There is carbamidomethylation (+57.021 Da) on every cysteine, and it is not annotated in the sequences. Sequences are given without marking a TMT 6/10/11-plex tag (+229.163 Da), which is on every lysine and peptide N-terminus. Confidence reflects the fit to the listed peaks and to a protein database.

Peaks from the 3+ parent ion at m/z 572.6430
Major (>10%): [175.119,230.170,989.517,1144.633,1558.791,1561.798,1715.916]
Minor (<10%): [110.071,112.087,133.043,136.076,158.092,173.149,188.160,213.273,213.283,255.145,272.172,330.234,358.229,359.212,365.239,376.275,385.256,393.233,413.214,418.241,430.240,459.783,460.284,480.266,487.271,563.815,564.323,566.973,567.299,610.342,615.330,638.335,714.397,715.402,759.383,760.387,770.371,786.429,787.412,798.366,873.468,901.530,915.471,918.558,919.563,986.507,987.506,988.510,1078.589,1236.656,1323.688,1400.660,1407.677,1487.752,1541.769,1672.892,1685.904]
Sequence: YSSACPSTTKR - very strong
PTMs: only the fixed ones; Formula: C67[13C]8H124N18[15N]2O23S; Calculated monoisotopic mass: 1714.9078 Da; Precursor error: -0.4 ppm; Species: Homo sapiens; Measured neutral mass: 1714.907 Da; Residues whose order the peaks leave open: P6-K10
Peak assignments: y1 175.119; y6 918.558; y6(2+) 459.783; y7 1078.589; y9 1236.656; y10 1323.688; b1 393.233; b2 480.266; b3 567.299; b4 638.335; b5 798.366; y1-17 158.092; y6-17 901.530; a1 365.239; a4 610.342; a5 770.371; prec-17(3+) 566.973; prec 1715.916; Imm-R-17 112.087; Imm-C(cam) 133.043; Imm-Y 136.076; whole tag 230.170

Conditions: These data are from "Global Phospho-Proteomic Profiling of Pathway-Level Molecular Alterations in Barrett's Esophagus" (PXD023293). organism=Homo sapiens. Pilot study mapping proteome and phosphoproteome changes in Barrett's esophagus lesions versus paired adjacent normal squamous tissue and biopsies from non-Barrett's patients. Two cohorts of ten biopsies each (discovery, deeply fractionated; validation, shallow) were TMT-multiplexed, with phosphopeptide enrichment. Sample details: material: esophageal biopsy; multiplexed: Barrett's esophagus, paired adjacent normal and non-Barrett's control biopsies. The proteins were cleaved with trypsin. Instrument: Q Exactive HF-X. The software merged each recognised isotope cluster into one peak at charge 1.